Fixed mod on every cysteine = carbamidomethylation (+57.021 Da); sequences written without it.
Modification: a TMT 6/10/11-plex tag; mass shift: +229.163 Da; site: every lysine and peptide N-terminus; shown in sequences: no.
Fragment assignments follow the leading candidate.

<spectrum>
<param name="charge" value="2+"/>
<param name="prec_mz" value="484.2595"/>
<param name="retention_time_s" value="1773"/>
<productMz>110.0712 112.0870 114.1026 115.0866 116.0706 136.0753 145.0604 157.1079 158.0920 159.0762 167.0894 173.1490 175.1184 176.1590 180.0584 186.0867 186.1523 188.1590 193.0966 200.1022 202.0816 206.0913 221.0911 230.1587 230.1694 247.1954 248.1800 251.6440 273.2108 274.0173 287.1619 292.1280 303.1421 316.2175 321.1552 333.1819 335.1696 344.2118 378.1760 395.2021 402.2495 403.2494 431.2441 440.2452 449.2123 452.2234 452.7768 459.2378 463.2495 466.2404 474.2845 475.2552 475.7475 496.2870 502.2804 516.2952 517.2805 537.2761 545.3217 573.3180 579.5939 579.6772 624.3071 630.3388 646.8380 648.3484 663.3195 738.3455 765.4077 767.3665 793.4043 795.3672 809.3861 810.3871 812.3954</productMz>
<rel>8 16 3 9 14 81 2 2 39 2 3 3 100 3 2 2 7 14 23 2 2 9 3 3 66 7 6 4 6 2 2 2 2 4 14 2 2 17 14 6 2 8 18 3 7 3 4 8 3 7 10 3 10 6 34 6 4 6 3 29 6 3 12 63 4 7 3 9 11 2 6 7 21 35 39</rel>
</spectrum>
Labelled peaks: 175.1184 y1, 395.2021 y3, 466.2404 y4, 537.2761 y5, 624.3071 y6, 344.2118 b1, 431.2441 b2, 502.2804 b3, 573.3180 b4, 630.3388 b5, 793.4043 b6, 157.1079 y1-H2O, 158.0920 y1-NH3, 321.1552 y2-NH3, 378.1760 y3-NH3, 449.2123 y4-NH3, 316.2175 a1, 403.2494 a2, 474.2845 a3, 545.3217 a4, 765.4077 a6, 475.2552 parent-H2O++, 475.7475 parent-NH3++, 159.0762 internal-SA, 193.0966 internal-GY-CO, 200.1022 internal-AAG, 221.0911 internal-GY, 292.1280 internal-AGY, 112.0870 immonium R-NH3, 136.0753 immonium Y, 230.1694 tag ion
Putative peptide: NSAAGYR
ID confidence: 0.99
PTMs: only the fixed ones | Molecular formula: C38[13C]4H67N12[15N]O13 | Intensity explained: 68% | Bond coverage: 6 of 6 | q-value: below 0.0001 | Source protein: Leucyl-cystinyl aminopeptidase (Lnpep, Q8C129) | Position in protein: 90-96 | Order not fixed by the main ion series: none

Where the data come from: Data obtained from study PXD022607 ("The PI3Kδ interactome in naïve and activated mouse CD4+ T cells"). Origin (species): Mus musculus. Recorded for this sample: material: CD4+ T cell blasts; extract: streptavidin affinity purification; mixed: p110δ-AviTag vs control pull-down, unstimulated vs TCR-stimulated. Digested with trypsin. Instrument used: Q Exactive Plus. Fragmentation used: HCD.